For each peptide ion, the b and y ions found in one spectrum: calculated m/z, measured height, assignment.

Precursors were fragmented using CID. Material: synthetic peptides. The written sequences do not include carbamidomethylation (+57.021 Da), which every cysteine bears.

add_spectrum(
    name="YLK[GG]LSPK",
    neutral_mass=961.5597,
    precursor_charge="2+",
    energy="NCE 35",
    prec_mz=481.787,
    peak_list=[(147.113, 3, "y1"), (244.166, 18, "y2"), (277.155, 16, "b2"), (331.198, 27, "y3"), (343.713, 8, "y5++"), (400.255, 15, "y6++"), (408.734, 2, "b6++"), (444.282, 37, "y4"), (519.293, 27, "b3"), (632.377, 16, "b4"), (686.420, 100, "y5"), (719.409, 18, "b5"), (799.504, 11, "y6"), (816.461, 3, "b6")]
)

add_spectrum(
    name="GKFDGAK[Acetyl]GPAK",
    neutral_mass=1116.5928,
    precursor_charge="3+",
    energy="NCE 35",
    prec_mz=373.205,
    peak_list=[(147.113, 41, "y1"), (158.105, 8, "y3++"), (186.124, 88, "b2"), (186.616, 7, "y4++"), (218.150, 12, "y2"), (224.613, 2, "b4++"), (253.124, 2, "b5++"), (271.668, 100, "y5++"), (288.642, 55, "b6++"), (307.187, 26, "y6++"), (315.203, 48, "y3"), (333.192, 4, "b3"), (335.698, 27, "y7++"), (372.224, 27, "y4"), (373.695, 3, "b7++"), (393.211, 15, "y8++"), (402.206, 29, "b8++"), (448.219, 32, "b4"), (450.732, 3, "b9++"), (466.745, 21, "y9++"), (486.251, 26, "b10++"), (505.241, 9, "b5"), (530.793, 3, "y10++"), (542.330, 81, "y5"), (576.278, 31, "b6"), (613.367, 7, "y6"), (670.388, 1, "y7"), (746.383, 8, "b7"), (803.405, 2, "b8")]
)

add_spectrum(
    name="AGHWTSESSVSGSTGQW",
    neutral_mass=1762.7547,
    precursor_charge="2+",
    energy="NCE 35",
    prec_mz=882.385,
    peak_list=[(333.156, 5, "y2"), (390.177, 6, "y3"), (491.225, 9, "y4"), (553.252, 2, "b5"), (578.257, 9, "y5"), (635.278, 27, "y6"), (637.276, 1, "b13++"), (640.284, 17, "b6"), (687.800, 7, "b14++"), (716.310, 6, "b15++"), (722.310, 100, "y7"), (769.326, 9, "b7"), (780.340, 86, "b16++"), (818.355, 5, "y15++"), (821.379, 15, "y8"), (846.866, 9, "y16++"), (856.358, 44, "b8"), (908.411, 23, "y9"), (943.390, 15, "b9"), (995.443, 8, "y10"), (1042.459, 87, "b10"), (1124.485, 12, "y11"), (1129.491, 47, "b11"), (1186.512, 15, "b12"), (1211.517, 2, "y12"), (1273.544, 26, "b13"), (1374.592, 17, "b14"), (1431.614, 8, "b15"), (1559.672, 3, "b16")]
)

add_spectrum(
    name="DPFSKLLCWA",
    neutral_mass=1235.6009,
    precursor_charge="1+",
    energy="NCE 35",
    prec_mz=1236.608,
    peak_list=[(447.187, 2, "b4"), (575.282, 4, "b5"), (688.366, 12, "b6"), (790.428, 4, "y6"), (801.451, 25, "b7"), (877.460, 12, "y7"), (961.481, 28, "b8"), (1024.528, 9, "y8"), (1121.581, 100, "y9"), (1147.560, 60, "b9")]
)

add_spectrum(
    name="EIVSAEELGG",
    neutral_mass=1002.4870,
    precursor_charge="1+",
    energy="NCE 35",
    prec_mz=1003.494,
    peak_list=[(429.234, 2, "b4"), (500.271, 4, "b5"), (504.230, 3, "y5"), (575.267, 2, "y6"), (629.314, 12, "b6"), (662.299, 7, "y7"), (758.357, 29, "b7"), (761.368, 8, "y8"), (871.441, 97, "b8"), (874.452, 2, "y9"), (928.462, 100, "b9")]
)

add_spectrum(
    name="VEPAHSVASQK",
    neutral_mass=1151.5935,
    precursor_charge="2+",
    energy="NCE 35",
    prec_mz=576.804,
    peak_list=[(229.118, 3, "b2"), (362.203, 1, "y3"), (378.704, 8, "y7++"), (433.241, 1, "y4"), (462.749, 100, "y9++"), (503.751, 2, "b10++"), (527.270, 3, "y10++"), (532.309, 2, "y5"), (534.267, 3, "b5"), (619.341, 5, "y6"), (756.400, 5, "y7"), (791.405, 2, "b8"), (827.437, 1, "y8"), (924.490, 13, "y9"), (1006.495, 2, "b10")]
)

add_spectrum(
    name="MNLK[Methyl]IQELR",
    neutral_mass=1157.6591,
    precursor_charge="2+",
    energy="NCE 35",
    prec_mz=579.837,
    peak_list=[(175.119, 7, "y1"), (246.091, 11, "b2"), (273.156, 2, "y4++"), (288.203, 90, "y2"), (359.175, 6, "b3"), (371.718, 1, "b6++"), (400.753, 14, "y6++"), (417.246, 6, "y3"), (436.239, 2, "b7++"), (457.295, 19, "y7++"), (492.781, 2, "b8++"), (501.285, 5, "b4"), (514.317, 15, "y8++"), (545.304, 24, "y4"), (614.369, 13, "b5"), (658.388, 41, "y5"), (742.428, 8, "b6"), (800.499, 18, "y6"), (871.471, 100, "b7"), (913.583, 8, "y7"), (984.555, 11, "b8"), (1027.626, 3, "y8")]
)

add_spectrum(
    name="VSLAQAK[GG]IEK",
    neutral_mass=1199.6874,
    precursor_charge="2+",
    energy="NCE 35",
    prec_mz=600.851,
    peak_list=[(187.108, 3, "b2"), (276.155, 13, "y2"), (300.192, 12, "b3"), (371.229, 24, "b4"), (389.239, 29, "y3"), (406.735, 2, "b7++"), (415.740, 5, "y6++"), (451.259, 11, "y7++"), (499.287, 16, "b5"), (507.801, 100, "y8++"), (527.798, 2, "b9++"), (551.317, 35, "y9++"), (570.325, 13, "b6"), (631.377, 45, "y4"), (702.414, 64, "y5"), (812.462, 26, "b7"), (830.473, 69, "y6"), (901.510, 70, "y7"), (925.547, 20, "b8"), (1014.594, 16, "y8"), (1054.589, 28, "b9"), (1101.626, 2, "y9")]
)